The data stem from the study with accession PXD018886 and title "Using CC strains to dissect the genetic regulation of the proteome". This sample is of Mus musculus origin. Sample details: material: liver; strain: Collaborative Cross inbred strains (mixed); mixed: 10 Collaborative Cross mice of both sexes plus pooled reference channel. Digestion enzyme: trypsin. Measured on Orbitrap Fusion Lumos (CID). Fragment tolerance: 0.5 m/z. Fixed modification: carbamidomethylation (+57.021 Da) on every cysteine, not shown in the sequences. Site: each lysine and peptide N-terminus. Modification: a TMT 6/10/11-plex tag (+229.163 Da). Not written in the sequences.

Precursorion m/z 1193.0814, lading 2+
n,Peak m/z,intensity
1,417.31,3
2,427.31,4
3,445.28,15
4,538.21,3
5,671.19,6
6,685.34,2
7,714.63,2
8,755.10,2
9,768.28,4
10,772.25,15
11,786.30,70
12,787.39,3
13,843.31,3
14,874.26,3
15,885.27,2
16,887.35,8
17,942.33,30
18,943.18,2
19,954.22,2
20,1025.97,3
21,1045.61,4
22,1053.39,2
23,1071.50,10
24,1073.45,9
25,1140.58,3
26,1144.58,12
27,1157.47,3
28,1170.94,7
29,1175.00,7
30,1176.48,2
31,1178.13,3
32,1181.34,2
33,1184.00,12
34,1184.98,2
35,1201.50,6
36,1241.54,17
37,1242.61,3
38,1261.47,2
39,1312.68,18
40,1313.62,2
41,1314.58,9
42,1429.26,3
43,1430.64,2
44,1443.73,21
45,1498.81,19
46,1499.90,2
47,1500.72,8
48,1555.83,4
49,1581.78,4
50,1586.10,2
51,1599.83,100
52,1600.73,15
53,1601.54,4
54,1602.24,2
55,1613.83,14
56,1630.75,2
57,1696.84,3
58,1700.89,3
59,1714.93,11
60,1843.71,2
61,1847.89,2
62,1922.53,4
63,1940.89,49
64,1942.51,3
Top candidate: SQPEDTWAGLEGISFSEFR (99%)
Chemical formula: C104[13C]4H158N25[15N]O35
Mass error: -0.2 ppm
Bond coverage: 14 of 18
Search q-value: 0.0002
Protein match: E3 ubiquitin-protein ligase RNF213 (Rnf213, E9Q555)
Location: 686-704
Taxon: Mus musculus
Residues whose order the peaks leave open: S1-Q2, S16-R19
Peak assignments: 538.21 y4, 685.34 y5, 772.25 y6, 885.27 y7, 942.33 y8, 1071.50 y9, 1241.54 y11, 1312.68 y12, 1498.81 y13, 1599.83 y14, 1714.93 y15, 1843.71 y16, 1940.89 y17, 445.28 b2, 671.19 b4, 786.30 b5, 887.35 b6, 1073.45 b7, 1144.58 b8, 1201.50 b9, 1314.58 b10, 1443.73 b11, 1500.72 b12, 1613.83 b13, 1700.89 b14, 1847.89 b15, 1053.39 y9-H2O, 1581.78 y14-H2O, 1696.84 y15-H2O, 427.31 b2-H2O, 768.28 b5-H2O, 417.31 a2, 1045.61 a7, 1184.00 parent-H2O++, 787.39 b5 iso1, 943.18 y8 iso1, 1242.61 y11 iso1, 1313.62 y12 iso1, 1499.90 y13 iso1, 1600.73 y14 iso1